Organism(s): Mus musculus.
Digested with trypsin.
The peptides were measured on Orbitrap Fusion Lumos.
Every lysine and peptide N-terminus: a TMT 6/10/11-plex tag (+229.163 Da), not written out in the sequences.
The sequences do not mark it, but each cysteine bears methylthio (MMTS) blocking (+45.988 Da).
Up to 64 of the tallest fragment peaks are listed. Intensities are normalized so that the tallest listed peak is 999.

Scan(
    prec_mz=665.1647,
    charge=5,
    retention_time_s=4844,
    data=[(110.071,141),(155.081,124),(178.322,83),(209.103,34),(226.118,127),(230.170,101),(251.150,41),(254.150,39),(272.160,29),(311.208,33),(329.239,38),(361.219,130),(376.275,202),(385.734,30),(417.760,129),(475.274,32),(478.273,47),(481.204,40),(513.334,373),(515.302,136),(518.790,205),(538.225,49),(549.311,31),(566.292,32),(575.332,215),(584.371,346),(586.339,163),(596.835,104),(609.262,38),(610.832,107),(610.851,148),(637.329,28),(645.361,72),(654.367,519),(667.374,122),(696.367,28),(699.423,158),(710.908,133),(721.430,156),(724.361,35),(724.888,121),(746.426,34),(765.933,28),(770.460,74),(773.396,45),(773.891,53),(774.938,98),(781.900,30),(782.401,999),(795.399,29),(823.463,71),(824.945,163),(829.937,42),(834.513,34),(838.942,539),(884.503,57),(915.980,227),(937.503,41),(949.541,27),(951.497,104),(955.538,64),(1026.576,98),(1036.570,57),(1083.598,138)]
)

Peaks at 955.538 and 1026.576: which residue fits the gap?
The gap amounts to 71.038; the matching residue is alanine (A) at residue mass 71.037.

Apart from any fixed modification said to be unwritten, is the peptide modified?
None to report.

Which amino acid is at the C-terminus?
Lysine, written K.

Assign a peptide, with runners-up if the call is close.
VADALANAAGHLDDLPGALSALSDLHAHK
Chance of being right: 0.99
Other candidates: none close

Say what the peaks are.
110.071  immonium H
155.081  internal PG
209.103  internal HA
226.118  internal PGA
230.170  intact tag
251.150  internal HL
254.150  internal ALS-H2O
272.160  internal ALS
329.239  b1
361.219  y4 2+
376.275  y1
417.760  y5 2+
475.274  y6 2+
481.204  internal HLDD
513.334  y2
515.302  b3
518.790  y7 2+
549.311  y14 3+
575.332  y8 2+
584.371  y3
586.339  b4
610.832  b11 2+
610.851  y9 2+
645.361  y10-H2O 2+
654.367  y10 2+
667.374  b12 2+
699.423  b5
710.908  y11 2+
721.430  y4
724.888  b13 2+
746.426  y12 2+
765.933  y13-H2O 2+
770.460  b6
773.396  b14-H2O 2+
773.891  b14-NH3 2+
774.938  y13 2+
782.401  b14 2+
823.463  y14 2+
829.937  b15-H2O 2+
834.513  y5
838.942  b15 2+
884.503  b7
915.980  b17 2+
949.541  y6
951.497  b18 2+
955.538  b8
1026.576  b9
1036.570  y7
1083.598  b10

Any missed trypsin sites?
No missed cleavages.

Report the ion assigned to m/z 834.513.
The m/z 834.513 peak is y5, meaning the last 5 residues (LHAHK), charge 1+.